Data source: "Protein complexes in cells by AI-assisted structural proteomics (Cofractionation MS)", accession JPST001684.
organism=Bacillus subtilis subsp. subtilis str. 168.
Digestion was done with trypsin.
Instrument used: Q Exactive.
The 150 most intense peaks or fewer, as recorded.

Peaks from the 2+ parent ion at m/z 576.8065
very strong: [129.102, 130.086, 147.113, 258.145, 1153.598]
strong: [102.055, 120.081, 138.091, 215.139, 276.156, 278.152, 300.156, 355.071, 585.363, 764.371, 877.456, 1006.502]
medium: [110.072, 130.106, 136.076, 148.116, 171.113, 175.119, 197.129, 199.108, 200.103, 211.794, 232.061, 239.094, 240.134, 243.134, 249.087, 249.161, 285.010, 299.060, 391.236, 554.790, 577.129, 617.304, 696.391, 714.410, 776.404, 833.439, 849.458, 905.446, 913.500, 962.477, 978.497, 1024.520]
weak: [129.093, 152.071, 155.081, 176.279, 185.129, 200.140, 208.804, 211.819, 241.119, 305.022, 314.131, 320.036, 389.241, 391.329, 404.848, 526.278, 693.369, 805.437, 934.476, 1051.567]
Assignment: TPDRFFLEK (prob. 0.99)
Modifications: none; Elemental formula: C54H81N13O15; Calculated monoisotopic mass: 1151.5975 Da; Precursor error: +0.8 ppm; Share of listed intensity explained: 60%; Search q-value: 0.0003; Measured neutral mass: 1151.598 Da; Order not shown by the fragments: R4-F5
Assigned peaks:
- 102.06: imm. E
- 120.08: imm. F
- 129.10: y_1-H2O
- 130.09: y_1-NH3
- 130.11: y_1-H2O+i
- 147.11: y_1
- 148.12: y_1+i
- 171.11: a_2
- 199.11: b_2
- 215.14: int(LE-CO)
- 243.13: int(LE)
- 258.15: y_2-H2O
- 276.16: y_2
- 300.16: b_5-H2O²⁺
- 314.13: b_3
- 389.24: y_3
- 526.28: y_8²⁺
- 617.30: b_5
- 764.37: b_6
- 776.40: int(PDRFFL)
- 849.46: a_7
- 877.46: b_7
- 1006.50: b_8
- 1051.57: y_8